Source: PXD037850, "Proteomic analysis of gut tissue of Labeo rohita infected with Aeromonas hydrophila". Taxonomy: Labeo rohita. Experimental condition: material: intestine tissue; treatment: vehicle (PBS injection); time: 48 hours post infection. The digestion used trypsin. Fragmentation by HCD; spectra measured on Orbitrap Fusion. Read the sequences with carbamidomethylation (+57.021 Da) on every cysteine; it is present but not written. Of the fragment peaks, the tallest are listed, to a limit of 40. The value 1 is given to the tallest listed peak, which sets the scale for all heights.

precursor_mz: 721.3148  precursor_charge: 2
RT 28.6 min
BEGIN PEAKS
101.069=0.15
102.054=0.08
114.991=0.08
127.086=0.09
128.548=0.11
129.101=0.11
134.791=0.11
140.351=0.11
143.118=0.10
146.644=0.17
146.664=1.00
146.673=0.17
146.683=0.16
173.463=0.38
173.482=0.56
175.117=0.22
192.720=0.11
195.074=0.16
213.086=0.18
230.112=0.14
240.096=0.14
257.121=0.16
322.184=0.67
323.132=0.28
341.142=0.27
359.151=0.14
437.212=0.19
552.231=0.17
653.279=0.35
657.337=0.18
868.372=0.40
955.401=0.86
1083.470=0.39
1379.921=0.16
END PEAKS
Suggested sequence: ETQQSSQTDDFR [0.99]
Formula: C57H88N18O26
Calculated monoisotopic mass: 1440.6117 Da
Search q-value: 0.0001
Protein's organism: Labeo rohita
Neutral mass: 1440.615 Da
Order not fixed by the main ion series: E1-Q3, S6-Q7
Fragment assignments:
- imm. Q, 101.07
- a(1), 102.05
- y(1), 175.12
- b(2)-H2O, 213.09
- internal TQ, 230.11
- internal QQ, 257.12
- y(2), 322.18
- b(3)-H2O, 341.14
- b(3), 359.15
- y(3), 437.21
- y(4), 552.23
- y(5), 653.28
- y(7), 868.37
- y(8), 955.40
- y(9), 1083.47